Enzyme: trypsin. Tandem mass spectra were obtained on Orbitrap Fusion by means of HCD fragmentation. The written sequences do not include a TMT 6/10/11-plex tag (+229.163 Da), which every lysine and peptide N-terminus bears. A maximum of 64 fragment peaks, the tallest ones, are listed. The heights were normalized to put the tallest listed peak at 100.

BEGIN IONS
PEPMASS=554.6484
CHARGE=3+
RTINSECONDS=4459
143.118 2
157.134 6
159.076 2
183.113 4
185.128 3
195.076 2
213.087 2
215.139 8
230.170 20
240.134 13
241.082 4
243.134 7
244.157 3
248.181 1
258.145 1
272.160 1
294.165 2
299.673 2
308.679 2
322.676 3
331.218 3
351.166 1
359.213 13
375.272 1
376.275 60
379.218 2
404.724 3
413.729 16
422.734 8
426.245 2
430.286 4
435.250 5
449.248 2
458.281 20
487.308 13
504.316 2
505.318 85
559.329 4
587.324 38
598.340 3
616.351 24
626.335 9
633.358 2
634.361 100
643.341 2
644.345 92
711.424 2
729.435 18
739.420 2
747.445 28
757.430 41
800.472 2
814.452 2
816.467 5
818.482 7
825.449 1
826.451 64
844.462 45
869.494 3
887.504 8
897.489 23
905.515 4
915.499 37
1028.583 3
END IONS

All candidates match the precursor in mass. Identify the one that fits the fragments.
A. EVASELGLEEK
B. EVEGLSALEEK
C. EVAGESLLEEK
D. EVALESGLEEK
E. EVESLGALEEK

Answer B: EVEGLSALEEK. Matched ions (b and y): 9 for A, 14 for B, 8 for C, 8 for D and 11 for E.

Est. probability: 99%
Marked peaks:
157.134: internal-AL-CO
159.076: internal-SA
185.128: internal-AL
215.139: internal-LE-CO
230.170: intact tag
240.134: internal-GLS-H2O
243.134: internal-LE
244.157: y2-H2O^2
258.145: internal-GLS
272.160: internal-LSA
308.679: y3-H2O^2
331.218: a1
359.213: b1
376.275: y1
430.286: a2
435.250: y10^3
458.281: b2
487.308: y2-H2O
505.318: y2
559.329: a3
587.324: b3
616.351: y3-H2O
626.335: b4-H2O
634.361: y3
644.345: b4
729.435: y4-H2O
739.420: b5-H2O
747.445: y4
757.430: b5
800.472: y5-H2O
816.467: a6
818.482: y5
826.451: b6-H2O
844.462: b6
887.504: y6-H2O
897.489: b7-H2O
905.515: y6
915.499: b7
1028.583: b8